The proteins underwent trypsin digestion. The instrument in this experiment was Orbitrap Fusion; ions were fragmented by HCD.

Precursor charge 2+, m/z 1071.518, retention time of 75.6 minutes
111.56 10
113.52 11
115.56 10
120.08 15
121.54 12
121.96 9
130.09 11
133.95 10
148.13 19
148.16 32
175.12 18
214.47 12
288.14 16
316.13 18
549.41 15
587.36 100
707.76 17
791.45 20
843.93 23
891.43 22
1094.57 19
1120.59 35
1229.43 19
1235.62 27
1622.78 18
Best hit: WEGFTGTQDSNQGFPTTIR (prob. 0.90)
Modifications: none
Molecular formula: C94H136N26O32
Calculated monoisotopic mass: 2140.9814 Da
Bonds covered: 7 of 18
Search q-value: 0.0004
Neutral mass: 2141.021 Da
Order taken from the database: W1-E2, G3-F4, T5-Q8, S10-Q12, G13-F14, P15-I18
Marked peaks: 120.08 imm. F; 175.12 y1; 288.14 a2; 316.13 b2; 587.36 y5; 791.45 y7; 1120.59 y10; 1235.62 y11; 1622.78 y15